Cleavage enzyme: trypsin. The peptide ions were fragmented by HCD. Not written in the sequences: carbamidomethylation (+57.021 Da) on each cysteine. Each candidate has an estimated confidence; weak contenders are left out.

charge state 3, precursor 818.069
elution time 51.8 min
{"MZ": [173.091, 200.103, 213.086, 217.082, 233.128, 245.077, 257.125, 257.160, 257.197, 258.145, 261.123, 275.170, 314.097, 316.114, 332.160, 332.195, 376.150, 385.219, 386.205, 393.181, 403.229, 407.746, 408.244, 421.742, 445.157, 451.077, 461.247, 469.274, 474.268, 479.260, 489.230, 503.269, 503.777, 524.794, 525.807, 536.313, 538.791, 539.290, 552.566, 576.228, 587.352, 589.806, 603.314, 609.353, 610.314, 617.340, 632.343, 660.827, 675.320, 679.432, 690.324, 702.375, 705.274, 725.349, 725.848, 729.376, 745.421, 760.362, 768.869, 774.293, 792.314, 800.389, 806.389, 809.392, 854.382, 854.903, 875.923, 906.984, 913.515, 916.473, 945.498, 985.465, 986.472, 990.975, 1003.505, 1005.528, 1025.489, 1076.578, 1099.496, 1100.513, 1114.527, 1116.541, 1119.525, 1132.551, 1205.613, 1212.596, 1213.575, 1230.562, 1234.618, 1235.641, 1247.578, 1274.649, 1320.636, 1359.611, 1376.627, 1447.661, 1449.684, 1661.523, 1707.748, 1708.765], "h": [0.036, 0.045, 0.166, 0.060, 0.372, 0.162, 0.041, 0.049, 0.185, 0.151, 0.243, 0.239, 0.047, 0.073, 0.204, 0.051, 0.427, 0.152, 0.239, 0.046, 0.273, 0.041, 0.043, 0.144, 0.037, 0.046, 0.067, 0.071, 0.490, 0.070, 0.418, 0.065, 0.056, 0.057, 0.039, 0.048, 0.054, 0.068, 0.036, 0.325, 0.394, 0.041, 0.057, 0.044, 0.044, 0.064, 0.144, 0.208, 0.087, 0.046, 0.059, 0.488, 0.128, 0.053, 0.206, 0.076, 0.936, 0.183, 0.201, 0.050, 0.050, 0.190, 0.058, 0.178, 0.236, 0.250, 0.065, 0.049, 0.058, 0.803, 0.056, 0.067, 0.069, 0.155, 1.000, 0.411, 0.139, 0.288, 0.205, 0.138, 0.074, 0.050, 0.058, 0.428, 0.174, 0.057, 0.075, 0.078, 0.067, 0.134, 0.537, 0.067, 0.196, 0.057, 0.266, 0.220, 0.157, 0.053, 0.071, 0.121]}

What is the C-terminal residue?
Lysine [K].

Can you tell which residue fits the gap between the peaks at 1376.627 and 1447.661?
Here the gap is 71.034, a match for alanine (A) with its residue mass of 71.037.

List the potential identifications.
KKPDYLPYAEDESVDDLAQQK
Match probability: 99%
Close rivals: none

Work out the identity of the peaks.
y9: 1003.505
b6: 745.421
y8: 916.473
y11: 1247.578
y4: 474.268
y6: 702.375
y10: 1132.551
int PDY: 376.150
int PDYL: 489.230
b8: 1005.528
y5: 587.352
int PY-CO: 233.128
int PYAED: 576.228
b9: 1076.578
y3: 403.229
y12: 1376.627
int PY: 261.123
y3-NH3: 386.205
y2: 275.170
y15++: 854.382
y13: 1447.661
b11++: 660.827
int PYA: 332.160
b13++: 768.869
b11: 1320.636
y7-NH3: 800.389
b2: 257.197
b13-NH3++: 760.362
b14-H2O++: 809.392
b10: 1205.613
int PD: 213.086
int ED: 245.077
b12: 1449.684
y3-H2O: 385.219
y2-NH3: 258.145
b7++: 421.742
b5: 632.343
b18++: 1025.489
int PYAEDE: 705.274
y15 13C: 1708.765
y11-NH3: 1230.562
y10-H2O: 1114.527
int AED: 316.114
b4: 469.274
y15: 1707.748
y9-NH3: 986.472
b9++ 13C: 539.290
b8++: 503.269
b15++: 875.923
int ES: 217.082
y12-NH3: 1359.611
b10++: 603.314
b9++: 538.791
b12++: 725.349
y2-H2O: 257.160
int AQ: 200.103
int QQ: 257.125
int AEDE: 445.157

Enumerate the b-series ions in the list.
b2, b4, b5, b6, b7, b8, b9, b10, b11, b12, b13, b15 and b18.